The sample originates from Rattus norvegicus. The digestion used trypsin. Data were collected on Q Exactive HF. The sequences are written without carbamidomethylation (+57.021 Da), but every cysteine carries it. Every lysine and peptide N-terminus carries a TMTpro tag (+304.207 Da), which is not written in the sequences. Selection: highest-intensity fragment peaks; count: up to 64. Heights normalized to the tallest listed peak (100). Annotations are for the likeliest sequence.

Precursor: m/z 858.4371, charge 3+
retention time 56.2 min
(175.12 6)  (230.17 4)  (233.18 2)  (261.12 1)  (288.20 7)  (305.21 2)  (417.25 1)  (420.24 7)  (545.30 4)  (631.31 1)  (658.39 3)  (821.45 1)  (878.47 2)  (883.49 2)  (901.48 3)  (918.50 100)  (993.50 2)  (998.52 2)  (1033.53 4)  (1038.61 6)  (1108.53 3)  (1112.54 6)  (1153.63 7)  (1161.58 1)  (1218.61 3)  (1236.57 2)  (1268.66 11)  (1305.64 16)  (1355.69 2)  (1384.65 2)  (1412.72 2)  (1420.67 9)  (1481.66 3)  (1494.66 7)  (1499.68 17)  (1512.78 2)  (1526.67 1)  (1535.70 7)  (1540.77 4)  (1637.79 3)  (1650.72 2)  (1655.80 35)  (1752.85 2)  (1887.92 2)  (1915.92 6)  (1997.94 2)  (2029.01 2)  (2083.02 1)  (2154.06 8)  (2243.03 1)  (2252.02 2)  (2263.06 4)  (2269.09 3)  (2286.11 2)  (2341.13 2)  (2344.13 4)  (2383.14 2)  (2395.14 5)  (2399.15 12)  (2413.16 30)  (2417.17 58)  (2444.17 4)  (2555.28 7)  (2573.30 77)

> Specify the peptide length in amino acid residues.
The peptide is 17 residues long.

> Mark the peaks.
mz,ion
175.12,y1 +R
288.20,y2 +L
417.25,y3 +E
545.30,y4 +Q
658.39,y5 +I
821.45,y6 +Y
918.50,y7 +P
1033.53,y8 +D
1161.58,y9 +Q
1218.61,y10 +G
1305.64,y11 +S
1420.67,y12 +D
1535.70,y13 +D
1650.72,y14 +D
2083.02,y15 +K
2154.06,y16 +A
420.24,b1 +D
1038.61,b4 +AKD
1153.63,b5 +D
1268.66,b6 +D
1355.69,b7 +S
1412.72,b8 +G
1540.77,b9 +Q
1655.80,b10 +D
1752.85,b11 +P
1915.92,b12 +Y
2029.01,b13 +I
2286.11,b15 +QE
901.48,y7-NH3
1637.79,b10-H2O
2269.09,b15-NH3
1512.78,a9
1887.92,a12
2573.30,p
261.12,internal PY
631.31,internal PYIQE
305.21,intact tag

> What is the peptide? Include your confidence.
DAKDDDSGQDPYIQELR 99%

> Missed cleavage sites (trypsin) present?
The chain stayed uncut after K3, which makes 1.